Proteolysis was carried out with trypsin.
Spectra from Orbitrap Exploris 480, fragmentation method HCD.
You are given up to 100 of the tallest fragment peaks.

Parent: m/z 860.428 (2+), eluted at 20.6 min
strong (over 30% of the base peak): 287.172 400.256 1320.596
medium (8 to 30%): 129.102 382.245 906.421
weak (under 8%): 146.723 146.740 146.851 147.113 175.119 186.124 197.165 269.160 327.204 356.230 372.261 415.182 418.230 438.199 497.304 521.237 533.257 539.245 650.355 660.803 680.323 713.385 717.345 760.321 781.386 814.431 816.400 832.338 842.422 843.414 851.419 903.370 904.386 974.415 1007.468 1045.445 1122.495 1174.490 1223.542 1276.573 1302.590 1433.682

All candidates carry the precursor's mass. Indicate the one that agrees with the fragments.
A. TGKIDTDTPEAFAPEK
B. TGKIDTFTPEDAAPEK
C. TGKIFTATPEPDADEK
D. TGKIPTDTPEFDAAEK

Answer: D

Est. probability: 0.99
Peak assignments: y1-H2O at 129.102, y1 at 147.113, int(GK) at 186.124, b3-H2O at 269.160, b3 at 287.172, a4 at 372.261, b4-H2O at 382.245, b4 at 400.256, int(PTDT) at 415.182, y4 at 418.230, b5 at 497.304, y5 at 533.257, y12++ at 660.803, y6 at 680.323, b7 at 713.385, y13++ at 717.345, y14++ at 781.386, b8 at 814.431, parent-H2O++ at 851.419, y8 at 906.421, y9 at 1007.468, y10 at 1122.495, y11 at 1223.542, y12-H2O at 1302.590, y12 at 1320.596, y13 at 1433.682